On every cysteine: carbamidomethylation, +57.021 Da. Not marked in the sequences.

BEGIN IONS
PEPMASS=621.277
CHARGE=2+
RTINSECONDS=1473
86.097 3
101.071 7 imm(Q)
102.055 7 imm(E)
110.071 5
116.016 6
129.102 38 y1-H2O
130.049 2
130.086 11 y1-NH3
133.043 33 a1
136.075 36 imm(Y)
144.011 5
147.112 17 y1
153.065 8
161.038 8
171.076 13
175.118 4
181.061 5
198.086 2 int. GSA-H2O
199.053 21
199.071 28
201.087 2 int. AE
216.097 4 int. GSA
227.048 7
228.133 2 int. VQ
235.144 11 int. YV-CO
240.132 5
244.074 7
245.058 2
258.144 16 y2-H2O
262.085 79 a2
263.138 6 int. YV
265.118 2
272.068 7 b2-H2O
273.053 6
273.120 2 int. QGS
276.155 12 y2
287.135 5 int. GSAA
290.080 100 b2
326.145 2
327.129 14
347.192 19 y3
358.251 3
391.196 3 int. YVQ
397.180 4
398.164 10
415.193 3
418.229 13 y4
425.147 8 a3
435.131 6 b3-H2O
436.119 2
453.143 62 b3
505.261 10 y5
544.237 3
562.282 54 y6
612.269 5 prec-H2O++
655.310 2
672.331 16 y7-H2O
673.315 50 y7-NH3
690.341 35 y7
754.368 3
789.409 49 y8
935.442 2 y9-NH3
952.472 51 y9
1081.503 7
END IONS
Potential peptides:
1) CEYVQGSAAEK - firm
Chemical formula: C51H80N14O20S; Bond coverage: 9 of 10; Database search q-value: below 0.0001; Protein match: TTI1 (MEDL_42402, A0A8S3TGY0); Taxon: Mytilus edulis; Order taken from the database: C1-E2

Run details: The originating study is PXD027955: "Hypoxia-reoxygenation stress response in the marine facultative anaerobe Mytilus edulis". Species of origin: Mytilus edulis. Recorded for this sample: material: digestive gland mitochondria; extract: phosphoprotein enrichment; treatment: hypoxia-reoxygenation (10 min anoxia, 15 min reoxygenation). Digestion protease: trypsin. For these measurements the instrument was Q Exactive.